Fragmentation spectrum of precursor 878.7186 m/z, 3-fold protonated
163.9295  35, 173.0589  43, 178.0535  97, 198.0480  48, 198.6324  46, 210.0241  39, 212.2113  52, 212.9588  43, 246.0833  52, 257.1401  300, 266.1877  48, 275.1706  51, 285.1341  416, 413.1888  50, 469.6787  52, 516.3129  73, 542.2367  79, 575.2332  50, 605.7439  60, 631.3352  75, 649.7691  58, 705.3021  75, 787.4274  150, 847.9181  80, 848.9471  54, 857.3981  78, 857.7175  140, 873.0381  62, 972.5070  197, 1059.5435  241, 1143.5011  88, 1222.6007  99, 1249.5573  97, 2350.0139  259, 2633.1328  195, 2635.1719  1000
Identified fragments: 275.1706 -> y2; 516.3129 -> y4; 631.3352 -> y5; 787.4274 -> y7; 972.5070 -> y9; 1059.5435 -> y10; 1222.6007 -> y11; 2350.0139 -> y21; 285.1341 -> b2; 413.1888 -> b4; 542.2367 -> b5; 705.3021 -> b6; 605.7439 -> b10^2+; 257.1401 -> a2; 873.0381 -> precursor-NH3^3+
Peptide: HFGAEYKDM(+15.99)DSDYSGQGVDQLQK (confidence 0.99)
Modified residues: oxidation on M9
Precursor mass error: -0.0 ppm
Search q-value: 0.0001
Observed mass: 2633.134 Da
Order not fixed by the main ion series: H1-F2, G3-A4, K7-D10, S11-D12, G15-Q16, G17-V18, Q20-L21, Q22-K23

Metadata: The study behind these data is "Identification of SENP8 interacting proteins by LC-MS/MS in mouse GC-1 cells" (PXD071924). Sample source (organism): Mus musculus. Sample conditions: strain: GC-1 spermatogonial cell line; material: cell lysate; extract: anti-Flag immunoprecipitation, in-gel digest. Protein digestion was performed with trypsin. Spectra from Orbitrap Fusion Lumos. Multiply charged fragments may be listed at their singly charged m/z, since the data were charge-deconvoluted.